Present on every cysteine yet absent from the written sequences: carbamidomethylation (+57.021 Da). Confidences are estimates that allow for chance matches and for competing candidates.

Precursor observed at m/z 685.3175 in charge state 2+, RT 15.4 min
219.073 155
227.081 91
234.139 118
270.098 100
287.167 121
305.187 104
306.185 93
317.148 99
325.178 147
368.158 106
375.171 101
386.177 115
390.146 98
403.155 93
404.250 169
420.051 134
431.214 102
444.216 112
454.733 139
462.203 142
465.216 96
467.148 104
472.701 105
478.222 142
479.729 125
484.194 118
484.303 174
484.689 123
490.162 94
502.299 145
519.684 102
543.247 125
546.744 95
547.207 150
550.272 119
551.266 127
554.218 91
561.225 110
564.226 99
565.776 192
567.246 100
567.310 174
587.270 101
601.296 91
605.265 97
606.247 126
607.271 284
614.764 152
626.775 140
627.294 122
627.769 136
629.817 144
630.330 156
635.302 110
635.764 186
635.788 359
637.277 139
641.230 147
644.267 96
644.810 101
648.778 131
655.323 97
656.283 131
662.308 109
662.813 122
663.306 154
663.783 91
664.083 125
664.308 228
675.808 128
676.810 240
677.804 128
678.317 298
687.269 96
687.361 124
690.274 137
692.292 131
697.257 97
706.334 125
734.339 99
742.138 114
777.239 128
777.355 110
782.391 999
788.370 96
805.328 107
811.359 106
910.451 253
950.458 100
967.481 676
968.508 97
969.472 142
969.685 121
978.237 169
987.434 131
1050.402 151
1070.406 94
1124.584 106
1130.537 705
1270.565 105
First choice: VGN[+0.9840]MGQTNYVASK (0.95)
Bond coverage: 9 of 12
Measured neutral mass: 1368.620 Da
Order not shown by the fragments: N3-M4, T7-N8, S12-K13
Peak labels: 234.14 y2 +SK; 305.19 y3 +A; 404.25 y4 +V; 567.31 y5 +Y; 782.39 y7 +TN; 910.45 y8 +Q; 967.48 y9 +G; 607.27 y11 2+ +N[+0.9840]M; 1270.57 y12 +G; 635.79 y12 2+; 403.16 b4; 287.17 y3-H2O; 950.46 y9-NH3; 626.78 y12-H2O 2+; 676.81 p-NH3 2+

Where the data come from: Recorded for this sample: organism: Macaca fascicularis; material: sperm. Proteolysis was carried out with trypsin. What were the spectra measured on? timsTOF Pro.